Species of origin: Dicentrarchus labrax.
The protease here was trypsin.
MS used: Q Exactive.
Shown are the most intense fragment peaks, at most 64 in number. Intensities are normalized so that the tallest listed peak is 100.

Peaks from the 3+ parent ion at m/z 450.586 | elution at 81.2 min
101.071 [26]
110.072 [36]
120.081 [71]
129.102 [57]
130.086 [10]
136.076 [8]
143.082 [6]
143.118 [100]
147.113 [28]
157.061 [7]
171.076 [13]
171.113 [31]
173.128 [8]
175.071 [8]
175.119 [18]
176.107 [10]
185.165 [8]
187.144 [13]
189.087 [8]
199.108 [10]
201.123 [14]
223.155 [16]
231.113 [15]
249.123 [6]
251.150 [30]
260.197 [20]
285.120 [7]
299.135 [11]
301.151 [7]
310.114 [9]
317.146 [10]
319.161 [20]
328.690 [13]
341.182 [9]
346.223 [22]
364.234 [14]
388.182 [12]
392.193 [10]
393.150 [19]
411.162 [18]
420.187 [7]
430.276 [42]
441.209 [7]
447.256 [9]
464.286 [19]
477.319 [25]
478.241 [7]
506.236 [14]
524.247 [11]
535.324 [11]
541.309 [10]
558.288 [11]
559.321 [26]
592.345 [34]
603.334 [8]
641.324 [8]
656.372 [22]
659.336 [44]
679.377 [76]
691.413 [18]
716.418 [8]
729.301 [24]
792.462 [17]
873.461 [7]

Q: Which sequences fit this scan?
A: AVSTQALSGAGFLK (confident)

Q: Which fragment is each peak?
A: 143.118 -> a2; 679.377 -> y7; 120.081 -> imm F; 129.102 -> y1-H2O; 592.345 -> y6; 171.113 -> b2; 147.113 -> y1; 101.071 -> imm Q; 260.197 -> y2; 464.286 -> y4; 792.462 -> y8; 388.182 -> internal-STQA; 299.135 -> internal-STQ-H2O; 535.324 -> y5; 558.288 -> b6; 130.086 -> y1-NH3; 317.146 -> internal-STQ; 447.256 -> y4-NH3; 341.182 -> b4-H2O; 301.151 -> internal-TQA

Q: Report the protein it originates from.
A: Sorting nexin-1 (snx1a, A0A8C4IS51), residues 551 to 564 (shared; other genes: 5).

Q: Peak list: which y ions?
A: y1, y2, y4, y5, y6, y7 and y8.